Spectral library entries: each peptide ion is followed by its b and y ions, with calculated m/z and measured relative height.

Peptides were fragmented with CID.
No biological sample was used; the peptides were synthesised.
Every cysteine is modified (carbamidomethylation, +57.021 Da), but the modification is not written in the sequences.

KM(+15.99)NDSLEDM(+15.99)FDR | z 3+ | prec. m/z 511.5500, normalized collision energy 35
175.1190 10 y1
219.1108 1 y3(2+)
253.1074 1 b4(2+)
276.1376 2 b2
290.1459 21 y2
292.6285 9 y4(2+)
296.6234 9 b5(2+)
350.1420 50 y5(2+)
353.1654 13 b6(2+)
390.1806 2 b3
414.6633 41 y6(2+)
417.6867 43 b7(2+)
437.2143 61 y3
471.2053 19 y7(2+)
475.2002 22 b8(2+)
505.2075 5 b4
548.7179 55 b9(2+)
572.2348 2 y9(2+)
584.2497 26 y4
592.2396 54 b5
622.2521 20 b10(2+)
629.2562 2 y10(2+)
679.7656 26 b11(2+)
699.2767 100 y5
702.7739 3 y11(2+)
705.3236 76 b6
828.3193 56 y6
834.3662 33 b7
941.4033 2 y7
949.3931 5 b8
1028.4353 1 y8
1096.4286 1 b9

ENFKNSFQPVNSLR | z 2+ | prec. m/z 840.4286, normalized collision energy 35
244.0928 1 b2
288.2030 1 y2
375.2350 7 y3
391.1612 3 b3
434.2034 1 b7(2+)
489.2780 12 y4
519.2562 2 b4
524.2827 1 y9(2+)
546.7591 1 b9(2+)
581.3042 4 y10(2+)
588.3464 4 y5
596.2933 2 b10(2+)
633.2991 6 b5
645.3517 18 y11(2+)
653.3148 2 b11(2+)
685.3992 100 y6
696.8307 1 b12(2+)
718.8859 27 y12(2+)
720.3311 10 b6
753.3728 3 b13(2+)
775.9073 26 y13(2+)
813.4577 34 y7
867.3995 5 b7
960.5261 26 y8
995.4581 14 b8
1047.5582 37 y9
1092.5109 1 b9
1161.6011 54 y10
1191.5793 3 b10
1289.6960 5 y11
1305.6222 2 b11
1392.6543 1 b12
1436.7645 1 y12
1505.7383 4 b13

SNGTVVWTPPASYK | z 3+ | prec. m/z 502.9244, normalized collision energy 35
147.1128 1 y1
199.1077 2 y3(2+)
202.0822 11 b2
234.6263 1 y4(2+)
259.1037 2 b3
283.1526 2 y5(2+)
310.1761 1 y2
331.6790 95 y6(2+)
360.1514 3 b4
382.2029 29 y7(2+)
397.2082 2 y3
459.2198 10 b5
468.2453 5 y4
475.2425 45 y8(2+)
524.7767 10 y9(2+)
558.2882 14 b6
565.2980 28 y5
574.3110 3 y10(2+)
624.8348 2 y11(2+)
653.3455 6 y12(2+)
662.3508 100 y6
710.3670 1 y13(2+)
744.3675 6 b7
763.3985 20 y7
845.4152 13 b8
942.4680 1 b9
949.4778 4 y8
1110.5579 1 b11

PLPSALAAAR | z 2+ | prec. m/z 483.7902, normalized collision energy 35
175.1190 1 y1
211.1441 35 b2
246.1561 1 y2
251.1608 1 y5(2+)
308.1969 1 b3
317.1932 3 y3
330.1954 1 y7(2+)
378.7218 100 y8(2+)
388.2303 6 y4
395.2289 1 b4
435.2638 5 y9(2+)
466.2660 3 b5
501.3144 7 y5
572.3515 6 y6
579.3501 3 b6
650.3872 2 b7
659.3835 5 y7
721.4243 1 b8
756.4363 49 y8
792.4614 1 b9
869.5203 1 y9

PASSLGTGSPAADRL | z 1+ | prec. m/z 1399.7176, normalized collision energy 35
403.2299 8 y3
642.3569 36 y6
758.3679 25 b9
786.4105 16 y8
926.4578 21 b11
944.4796 54 y10
1057.5636 37 y11
1112.5219 20 b13
1144.5957 40 y12
1268.6229 100 b14
1302.6648 20 y14

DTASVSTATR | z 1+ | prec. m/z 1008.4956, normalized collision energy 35
347.2037 1 y3
375.1510 1 b4
448.2514 1 y4
474.2195 1 b5
535.2834 2 y5
561.2515 1 b6
634.3519 2 y6
662.2991 1 b7
721.3839 2 y7
733.3363 1 b8
792.4210 2 y8
834.3840 1 b9
893.4687 100 y9